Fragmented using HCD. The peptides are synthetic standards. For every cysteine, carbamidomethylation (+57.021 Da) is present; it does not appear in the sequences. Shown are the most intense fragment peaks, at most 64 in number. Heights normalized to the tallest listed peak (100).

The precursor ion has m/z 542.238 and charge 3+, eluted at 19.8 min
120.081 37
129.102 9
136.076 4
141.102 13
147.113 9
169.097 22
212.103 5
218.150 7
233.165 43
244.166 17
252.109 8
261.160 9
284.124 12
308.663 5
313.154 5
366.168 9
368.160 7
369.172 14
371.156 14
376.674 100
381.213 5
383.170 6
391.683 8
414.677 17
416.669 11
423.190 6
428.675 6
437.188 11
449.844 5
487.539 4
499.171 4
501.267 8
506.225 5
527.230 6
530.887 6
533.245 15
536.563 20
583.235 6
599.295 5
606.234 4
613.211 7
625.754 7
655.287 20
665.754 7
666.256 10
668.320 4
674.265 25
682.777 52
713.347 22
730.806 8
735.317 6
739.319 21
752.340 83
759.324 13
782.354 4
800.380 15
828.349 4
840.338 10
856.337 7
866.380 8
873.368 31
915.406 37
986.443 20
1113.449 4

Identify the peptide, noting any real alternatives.
  FINHSCNPNCYAK - 99%

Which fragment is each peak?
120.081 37 Imm-F
129.102 9 y1-H2O
136.076 4 Imm-Y
141.102 13 n/a
147.113 9 y1
169.097 22 n/a
212.103 5 int(NP)
218.150 7 y2
233.165 43 a2
244.166 17 n/a
252.109 8 int(NH)
261.160 9 b2
284.124 12 n/a
308.663 5 n/a
313.154 5 n/a
366.168 9 n/a
368.160 7 y6-NH3(2+)
369.172 14 n/a
371.156 14 b6-H2O(2+)
376.674 100 y6(2+)
381.213 5 y3
383.170 6 n/a
391.683 8 n/a
414.677 17 n/a
416.669 11 n/a
423.190 6 n/a
428.675 6 b7-NH3(2+)
437.188 11 b7(2+)
449.844 5 n/a
487.539 4 n/a
499.171 4 int(NHSC)
501.267 8 n/a
506.225 5 n/a
527.230 6 n/a
530.887 6 n/a
533.245 15 n/a
536.563 20 p-NH3(3+)
583.235 6 n/a
599.295 5 b5
606.234 4 int(PNCYA)
613.211 7 n/a
625.754 7 y10(2+)
655.287 20 y5
665.754 7 n/a
666.256 10 n/a
668.320 4 n/a
674.265 25 y11-NH3(2+)
682.777 52 y11(2+)
713.347 22 n/a
730.806 8 n/a
735.317 6 y6-NH3
739.319 21 y12(2+)
752.340 83 y6
759.324 13 b6
782.354 4 n/a
800.380 15 n/a
828.349 4 n/a
840.338 10 n/a
856.337 7 b7-NH3
866.380 8 y7
873.368 31 b7
915.406 37 n/a
986.443 20 n/a
1113.449 4 y9

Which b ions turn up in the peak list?
b2, b5, b6 and b7.

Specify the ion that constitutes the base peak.
The ion at m/z 376.674 is y6(2+), corresponding to the last 6 residues (PNCYAK), charge 2+.